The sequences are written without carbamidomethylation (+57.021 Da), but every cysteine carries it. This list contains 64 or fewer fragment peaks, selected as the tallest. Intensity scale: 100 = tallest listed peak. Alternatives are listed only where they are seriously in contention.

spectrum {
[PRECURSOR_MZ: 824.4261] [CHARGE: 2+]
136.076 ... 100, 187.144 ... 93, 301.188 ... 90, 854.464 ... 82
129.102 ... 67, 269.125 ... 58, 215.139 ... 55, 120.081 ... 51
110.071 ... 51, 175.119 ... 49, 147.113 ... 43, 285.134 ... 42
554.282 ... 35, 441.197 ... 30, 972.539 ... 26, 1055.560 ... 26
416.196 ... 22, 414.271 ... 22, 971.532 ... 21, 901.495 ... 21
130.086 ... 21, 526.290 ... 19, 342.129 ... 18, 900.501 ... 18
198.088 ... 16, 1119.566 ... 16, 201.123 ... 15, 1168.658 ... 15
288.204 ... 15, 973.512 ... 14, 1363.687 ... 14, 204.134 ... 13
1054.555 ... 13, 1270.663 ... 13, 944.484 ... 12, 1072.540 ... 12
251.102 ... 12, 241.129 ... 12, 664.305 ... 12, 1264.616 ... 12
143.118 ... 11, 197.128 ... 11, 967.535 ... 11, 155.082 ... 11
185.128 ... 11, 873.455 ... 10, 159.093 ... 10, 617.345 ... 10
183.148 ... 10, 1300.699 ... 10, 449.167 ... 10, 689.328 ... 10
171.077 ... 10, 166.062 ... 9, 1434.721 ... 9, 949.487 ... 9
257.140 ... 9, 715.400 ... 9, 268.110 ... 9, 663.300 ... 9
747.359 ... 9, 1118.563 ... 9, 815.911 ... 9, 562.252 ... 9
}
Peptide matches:
- TLYSDTIPEDVLPGK: 99%
Mods: none
Molecular formula: C74H118N16O26
Theoretical neutral mass: 1646.8403 Da
Intensity explained: 49%
Taxon: Homo sapiens
Assigned peaks: 136.076 (immonium Y), 187.144 (a2), 301.188 (y3), 854.464 (y8), 129.102 (y1-H2O), 215.139 (b2), 147.113 (y1), 554.282 (internal PEDVL), 441.197 (internal PEDV), 414.271 (y4), 130.086 (y1-NH3), 526.290 (y10-NH3^2), 342.129 (internal PED), 204.134 (y2), 1270.663 (y12), 197.128 (b2-H2O), 663.300 (b6-H2O), 815.911 (parent-NH3^2), 562.252 (b5-H2O)

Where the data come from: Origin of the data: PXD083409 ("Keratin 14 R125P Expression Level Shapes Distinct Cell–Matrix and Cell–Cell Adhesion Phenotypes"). The origin of the sample is Homo sapiens. Sample details: material: integrin adhesion complexes from keratinocytes; time: 72 h culture; extract: DTBP-crosslinked integrin adhesion complex isolation, in-gel trypsin digestion. Proteins were proteolysed with trypsin. Instrument used: Q Exactive HF.